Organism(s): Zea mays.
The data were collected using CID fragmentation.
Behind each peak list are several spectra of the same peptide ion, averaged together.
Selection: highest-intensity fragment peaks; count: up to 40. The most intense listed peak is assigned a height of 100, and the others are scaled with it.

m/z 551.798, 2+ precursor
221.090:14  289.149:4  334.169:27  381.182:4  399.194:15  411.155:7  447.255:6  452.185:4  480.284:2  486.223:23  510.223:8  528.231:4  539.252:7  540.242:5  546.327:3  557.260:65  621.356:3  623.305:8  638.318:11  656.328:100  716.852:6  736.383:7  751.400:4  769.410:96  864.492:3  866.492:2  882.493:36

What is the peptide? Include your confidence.
GYLLVASHDK
Match confidence: almost certain
Runners-up: -

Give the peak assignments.
221.090 = b2 | 334.169 = b3 | 381.182 = y3-18 | 399.194 = y3 | 411.155 = int(ASHD) | 447.255 = b4 | 486.223 = y4 | 539.252 = y5-18 | 546.327 = b5 | 557.260 = y5 | 638.318 = y6-18 | 656.328 = y6 | 751.400 = y7-18 | 769.410 = y7 | 882.493 = y8

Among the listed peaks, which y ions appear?
y3, y4, y5, y6, y7 and y8.

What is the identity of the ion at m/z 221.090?
m/z: 221.090 | Ion: b2 | Description: the first 2 residues (GY), charge 1+